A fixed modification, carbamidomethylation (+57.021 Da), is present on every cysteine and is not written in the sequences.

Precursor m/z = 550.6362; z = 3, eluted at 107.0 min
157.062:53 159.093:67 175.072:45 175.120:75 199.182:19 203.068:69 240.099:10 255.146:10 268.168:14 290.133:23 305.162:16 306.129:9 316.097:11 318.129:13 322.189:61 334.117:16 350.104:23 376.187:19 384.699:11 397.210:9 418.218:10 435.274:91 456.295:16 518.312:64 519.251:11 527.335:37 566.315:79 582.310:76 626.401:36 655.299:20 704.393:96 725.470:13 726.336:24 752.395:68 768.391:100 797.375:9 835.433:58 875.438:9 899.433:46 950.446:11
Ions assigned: 175.120 (y1 +R); 456.295 (y4 +ALP); 527.335 (y5 +A); 626.401 (y6 +V); 725.470 (y7 +V); 268.168 (b2 +[Delta:H(2)C(2)]-IQ); 397.210 (b3 +E); 655.299 (b5 +EE); 726.336 (b6 +A); 797.375 (b7 +A); 255.146 (y2-NH3)
Likeliest peptide: [Delta:H(2)C(2)]-IQEEEAAQVVAALPR
Confidence: probable, 90%
Modifications: an acetaldehyde adduct on the N-terminus
Precursor error: +5.0 ppm
Bond coverage: 10 of 14
Protein's organism: Bombyx mori
Neutral mass: 1648.887 Da

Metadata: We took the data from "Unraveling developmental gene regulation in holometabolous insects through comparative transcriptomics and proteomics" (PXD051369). The sample was sourced from Bombyx mori. Experimental condition: material: whole animal; time: egg, freshly laid (white); stage: egg. The peptides result from digestion with trypsin. Acquisition details: instrument Orbitrap Exploris 480, fragmentation HCD.